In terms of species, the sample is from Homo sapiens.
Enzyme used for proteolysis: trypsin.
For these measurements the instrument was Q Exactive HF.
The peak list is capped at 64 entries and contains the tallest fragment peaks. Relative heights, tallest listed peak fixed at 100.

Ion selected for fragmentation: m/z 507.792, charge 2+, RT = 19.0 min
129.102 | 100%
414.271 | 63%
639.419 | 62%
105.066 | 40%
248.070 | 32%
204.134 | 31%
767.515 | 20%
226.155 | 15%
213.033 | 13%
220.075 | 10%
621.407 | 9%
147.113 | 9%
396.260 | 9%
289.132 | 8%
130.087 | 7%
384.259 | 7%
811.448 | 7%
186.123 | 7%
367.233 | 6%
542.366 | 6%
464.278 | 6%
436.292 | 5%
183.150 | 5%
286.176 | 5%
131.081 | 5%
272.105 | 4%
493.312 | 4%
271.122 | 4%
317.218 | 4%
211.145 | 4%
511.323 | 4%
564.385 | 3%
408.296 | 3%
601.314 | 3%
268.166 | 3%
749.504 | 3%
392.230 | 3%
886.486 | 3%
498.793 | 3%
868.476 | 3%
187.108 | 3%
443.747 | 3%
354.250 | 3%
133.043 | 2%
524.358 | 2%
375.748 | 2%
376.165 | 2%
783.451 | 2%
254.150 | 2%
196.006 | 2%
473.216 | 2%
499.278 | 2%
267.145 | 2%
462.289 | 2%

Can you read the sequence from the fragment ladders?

Since the precursor at m/z 507.792 has charge 2+, its neutral mass is 1013.569 Da.

y series, reading in from the C-terminus, initial value water plus a proton (19.018):
y1 147.113: +128.095 = K
y2 204.134: +57.021 = G
y3 317.218: +113.084 = L/I
y4 414.271: +97.053 = P
y5 542.366: +128.095 = K
y6 639.419: +97.053 = P
y7 767.515: +128.096 = K
From the final y ion to the full peptide (MH+): 247.06 = tentatively C(+57.02) + S, order unknown

Series: b; read from: N-terminus; start: a proton (1.007):
b2 248.070: +247.063 = tentatively C(+57.02) + S, order unknown
b3 376.165: +128.095 = K
b4 473.216: +97.051 = P
b5 601.314: +128.098 = K
b7 811.448: +210.134 = tentatively L/I + P, order unknown
b8 868.476: +57.028 = G
The gap from the last b ion to the whole peptide (MH+, less water) is 128.09, which corresponds to K

Combined: [247.063]KPKPLGK. These steps give only the mass of each gap. Read L as L or I.

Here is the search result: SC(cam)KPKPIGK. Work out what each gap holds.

- SC(cam): calculated 247.063, observed 247.063
The whole peptide comes to 1013.569 Da, against 1013.569 measured.

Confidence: 99%
Labelled peaks: y1 at 147.113 | y2 at 204.134 | y3 at 317.218 | y4 at 414.271 | y5 at 542.366 | y6 at 639.419 | y7 at 767.515 | y7++ at 384.259 | y8++ at 464.278 | b2 at 248.070 | b3 at 376.165 | b4 at 473.216 | b5 at 601.314 | b7 at 811.448 | b8 at 868.476 | y1-H2O at 129.102 | y1-NH3 at 130.087 | y2-H2O at 186.123 | y2-NH3 at 187.108 | y4-H2O at 396.260 | y7-NH3++ at 375.748 | a2 at 220.075 | a7 at 783.451 | p-NH3++ at 499.278 | internal PI-CO at 183.150 | internal PI at 211.145 | internal KP at 226.155 | internal PIG at 268.166 | internal C(cam)K at 289.132 | internal KPK at 354.250 | internal PKPI at 436.292 | internal PKPIG at 493.312 | imm C(cam) at 133.043